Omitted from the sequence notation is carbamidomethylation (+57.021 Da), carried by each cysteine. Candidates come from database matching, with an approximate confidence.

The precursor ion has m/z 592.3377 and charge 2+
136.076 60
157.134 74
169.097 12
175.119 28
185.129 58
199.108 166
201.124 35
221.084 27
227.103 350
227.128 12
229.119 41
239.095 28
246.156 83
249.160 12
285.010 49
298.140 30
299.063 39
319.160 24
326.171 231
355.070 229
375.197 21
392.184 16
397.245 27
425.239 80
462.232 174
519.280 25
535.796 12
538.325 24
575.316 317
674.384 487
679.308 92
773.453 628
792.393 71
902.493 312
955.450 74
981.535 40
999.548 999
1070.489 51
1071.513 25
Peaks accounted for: 157.13 is a2+ | 169.10 is int(AP) | 175.12 is y1+ | 185.13 is b2+ | 199.11 is int(PE-CO) | 201.12 is int(LS) | 227.10 is int(PE) | 229.12 is int(EV) | 246.16 is y2+ | 298.14 is int(APE) | 326.17 is int(PEV) | 375.20 is y3+ | 425.24 is int(PEVV) | 462.23 is y4+ | 535.80 is y10++ | 538.33 is int(PEVVL) | 575.32 is y5+ | 674.38 is y6+ | 773.45 is y7+ | 902.49 is y8+ | 981.54 is y9-H2O+ | 999.55 is y9+
Suggested sequence: IAPEVVLSEAR
Confidence: secure
Modifications: none; Elemental formula: C52H90N14O17; Theoretical neutral mass: 1182.6608 Da; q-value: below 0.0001

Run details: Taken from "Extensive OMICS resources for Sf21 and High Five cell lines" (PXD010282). Species listed for the study: Spodoptera frugiperda and Trichoplusia ni. Recorded for this sample: strain: High Five; material: cells; extract: tryptic peptides, high pH reversed-phase prefractionated; method: MaxQuant Andromeda peak list, HCD FTMS. Protease for the digest: trypsin. The software merged each recognised isotope cluster into one peak at charge 1.